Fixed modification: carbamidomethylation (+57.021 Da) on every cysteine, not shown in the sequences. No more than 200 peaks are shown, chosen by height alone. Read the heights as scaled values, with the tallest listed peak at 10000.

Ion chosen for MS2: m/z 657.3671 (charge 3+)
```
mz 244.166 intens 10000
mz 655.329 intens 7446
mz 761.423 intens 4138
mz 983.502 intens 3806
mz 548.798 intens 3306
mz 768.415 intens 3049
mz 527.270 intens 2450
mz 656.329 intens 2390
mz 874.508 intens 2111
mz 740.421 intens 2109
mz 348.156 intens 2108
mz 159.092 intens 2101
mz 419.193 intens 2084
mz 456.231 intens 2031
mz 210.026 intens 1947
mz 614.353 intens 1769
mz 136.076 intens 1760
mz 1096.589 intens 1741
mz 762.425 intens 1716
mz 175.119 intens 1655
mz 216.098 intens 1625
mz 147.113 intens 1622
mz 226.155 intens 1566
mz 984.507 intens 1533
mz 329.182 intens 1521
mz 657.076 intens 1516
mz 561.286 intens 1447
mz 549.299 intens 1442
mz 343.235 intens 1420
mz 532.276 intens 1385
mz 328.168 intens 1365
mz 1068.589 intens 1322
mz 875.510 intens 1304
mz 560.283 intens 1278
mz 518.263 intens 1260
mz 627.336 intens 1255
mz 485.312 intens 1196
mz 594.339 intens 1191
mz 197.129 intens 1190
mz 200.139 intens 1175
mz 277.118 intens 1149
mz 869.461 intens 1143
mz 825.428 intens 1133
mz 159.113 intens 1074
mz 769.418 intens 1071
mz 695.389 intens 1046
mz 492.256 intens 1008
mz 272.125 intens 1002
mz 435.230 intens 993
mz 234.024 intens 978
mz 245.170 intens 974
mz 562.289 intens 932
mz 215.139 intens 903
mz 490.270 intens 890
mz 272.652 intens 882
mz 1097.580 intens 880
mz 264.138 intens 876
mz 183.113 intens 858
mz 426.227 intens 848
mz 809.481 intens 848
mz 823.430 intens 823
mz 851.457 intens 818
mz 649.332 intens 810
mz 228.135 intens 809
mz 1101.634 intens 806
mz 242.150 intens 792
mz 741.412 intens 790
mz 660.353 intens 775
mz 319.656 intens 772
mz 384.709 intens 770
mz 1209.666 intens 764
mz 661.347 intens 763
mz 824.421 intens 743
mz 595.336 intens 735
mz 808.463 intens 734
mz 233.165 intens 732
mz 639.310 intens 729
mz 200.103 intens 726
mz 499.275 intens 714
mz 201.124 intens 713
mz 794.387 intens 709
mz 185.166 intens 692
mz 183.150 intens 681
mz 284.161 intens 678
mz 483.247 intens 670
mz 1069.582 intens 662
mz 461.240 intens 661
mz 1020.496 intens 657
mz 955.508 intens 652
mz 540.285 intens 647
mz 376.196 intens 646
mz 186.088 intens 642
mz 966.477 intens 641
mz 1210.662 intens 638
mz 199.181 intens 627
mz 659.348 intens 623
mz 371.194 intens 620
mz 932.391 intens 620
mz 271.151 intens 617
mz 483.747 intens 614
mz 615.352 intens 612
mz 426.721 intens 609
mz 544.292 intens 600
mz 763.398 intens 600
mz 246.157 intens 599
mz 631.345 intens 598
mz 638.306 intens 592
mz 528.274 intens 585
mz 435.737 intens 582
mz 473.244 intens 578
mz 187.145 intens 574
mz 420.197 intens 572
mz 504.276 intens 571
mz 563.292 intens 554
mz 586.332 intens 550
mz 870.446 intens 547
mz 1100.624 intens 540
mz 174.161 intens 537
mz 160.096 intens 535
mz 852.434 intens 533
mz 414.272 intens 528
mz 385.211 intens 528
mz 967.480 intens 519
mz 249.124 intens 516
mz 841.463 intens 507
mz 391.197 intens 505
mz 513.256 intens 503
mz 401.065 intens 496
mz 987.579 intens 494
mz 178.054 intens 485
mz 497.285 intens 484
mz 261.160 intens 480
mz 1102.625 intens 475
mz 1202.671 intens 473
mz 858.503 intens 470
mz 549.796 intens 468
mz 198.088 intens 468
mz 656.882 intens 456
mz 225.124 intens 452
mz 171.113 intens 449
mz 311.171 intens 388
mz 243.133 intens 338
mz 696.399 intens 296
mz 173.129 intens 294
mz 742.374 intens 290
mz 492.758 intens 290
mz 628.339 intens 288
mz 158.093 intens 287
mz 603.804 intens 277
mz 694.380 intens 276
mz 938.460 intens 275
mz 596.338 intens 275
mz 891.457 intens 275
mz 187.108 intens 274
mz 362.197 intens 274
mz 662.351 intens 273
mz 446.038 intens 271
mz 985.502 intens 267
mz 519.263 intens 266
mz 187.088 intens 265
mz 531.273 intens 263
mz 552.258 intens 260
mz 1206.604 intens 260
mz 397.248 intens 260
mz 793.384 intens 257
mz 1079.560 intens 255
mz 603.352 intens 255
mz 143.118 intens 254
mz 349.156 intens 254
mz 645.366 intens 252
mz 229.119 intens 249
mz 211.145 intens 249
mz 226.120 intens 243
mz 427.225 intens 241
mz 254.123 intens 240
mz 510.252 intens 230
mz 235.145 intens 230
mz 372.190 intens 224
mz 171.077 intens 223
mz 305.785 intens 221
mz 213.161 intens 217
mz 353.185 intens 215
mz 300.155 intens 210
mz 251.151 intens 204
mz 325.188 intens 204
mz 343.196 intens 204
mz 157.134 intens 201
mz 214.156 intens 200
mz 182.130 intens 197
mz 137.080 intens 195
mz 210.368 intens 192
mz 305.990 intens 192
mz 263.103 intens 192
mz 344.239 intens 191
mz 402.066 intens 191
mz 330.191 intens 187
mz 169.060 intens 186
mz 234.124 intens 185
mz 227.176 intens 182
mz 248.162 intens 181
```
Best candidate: NRGQAQITNLLFEAAVPK
Conf.: firm, 99%
Modified residues: none
Calculated mass: 1969.0745 Da
Matched intensity: 64%
Bond coverage: 15 of 17
Protein's organism: Toxoplasma gondii
Observed mass: 1969.079 Da
Stretches of unproven order: N1-R2, G3-Q4
Peaks accounted for:
m/z 244.166: y2
m/z 655.329: b6
m/z 761.423: y7
m/z 983.502: b9
m/z 548.798: b10++
m/z 768.415: b7
m/z 527.270: b5
m/z 656.329: b6 M+1
m/z 874.508: y8
m/z 740.421: a7
m/z 348.156: int. FEA
m/z 419.193: int. FEAA
m/z 456.231: b4
m/z 614.353: y6
m/z 1096.589: b10
m/z 762.425: y7 M+1
m/z 216.098: int. TN
m/z 147.113: y1
m/z 226.155: y2-H2O
m/z 984.507: b9 M+1
m/z 329.182: int. ITN
m/z 549.299: b10++ M+1
m/z 343.235: y3
m/z 1068.589: a10
m/z 875.510: y8 M+1
m/z 627.336: a6
m/z 485.312: y5
m/z 197.129: int. VP
m/z 200.139: int. NL-CO
m/z 277.118: int. FE
m/z 869.461: b8
m/z 769.418: b7 M+1
m/z 492.256: b9++
m/z 272.125: int. EAA
m/z 435.230: b8++
m/z 245.170: y2 M+1
m/z 215.139: int. IT
m/z 264.138: b5++
m/z 426.227: b8-H2O++
m/z 851.457: b8-H2O
m/z 228.135: int. NL
m/z 1101.634: y10
m/z 242.150: int. QI
m/z 319.656: b6-NH3++
m/z 384.709: b7++
m/z 1209.666: b11
m/z 233.165: int. LF-CO
m/z 200.103: int. QA
m/z 499.275: a5
m/z 483.247: b9-H2O++
m/z 461.240: int. LFEA
m/z 955.508: a9
m/z 540.285: b10-NH3++
m/z 376.196: b7-NH3++
m/z 186.088: int. GQ
m/z 966.477: b9-NH3
m/z 1210.662: b11 M+1
m/z 199.181: int. LL-CO
m/z 371.194: int. EAAV
m/z 271.151: b2
m/z 483.747: b9-H2O++ M+1
m/z 615.352: y6 M+1
m/z 426.721: b8-NH3++
m/z 638.306: b6-NH3
m/z 528.274: b5 M+1
m/z 187.145: int. IT-CO
m/z 420.197: int. FEAA M+1
m/z 852.434: b8-NH3
m/z 414.272: y4
m/z 385.211: b7++ M+1
m/z 967.480: b9-NH3 M+1
m/z 249.124: int. FE-CO
m/z 841.463: y16-H2O++
m/z 987.579: y9
m/z 261.160: int. LF
m/z 1202.671: y11
m/z 549.796: b10++ M+2
m/z 198.088: int. TN-H2O
m/z 171.113: int. AV
m/z 311.171: int. ITN-H2O
m/z 492.758: b9++ M+1
m/z 628.339: a6 M+1
m/z 158.093: int. GQ-CO
m/z 985.502: b9 M+2
m/z 397.248: y4-NH3
m/z 1079.560: b10-NH3
m/z 143.118: int. AV-CO
m/z 349.156: int. FEA M+1
m/z 427.225: b8-NH3++ M+1
m/z 254.123: b2-NH3
m/z 325.188: int. QIT-H2O
m/z 343.196: int. QIT
m/z 214.156: int. QI-CO
m/z 344.239: y3 M+1
m/z 227.176: int. LL
Probable second peptide in the scan: AEM[+15.9949]DM[+15.9949]VAWGVDLASVEQHINSHR [z=4] - y1 175.119, y4 513.256, y6 763.398, y7 891.457, y8 1020.496, y10 1206.604

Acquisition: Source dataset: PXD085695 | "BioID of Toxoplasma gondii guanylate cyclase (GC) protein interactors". Biological source: Toxoplasma gondii RH. Sample conditions: strain: RH; material: tachyzoites (purified from human foreskin fibroblasts); treatment: biotin 160 µM; time: 18 h; medium: D10 medium on human foreskin fibroblasts; extract: streptavidin pull-down of biotinylated proteins, on-bead trypsin digest. The protease here was trypsin. Mass spectrometer used: Q Exactive.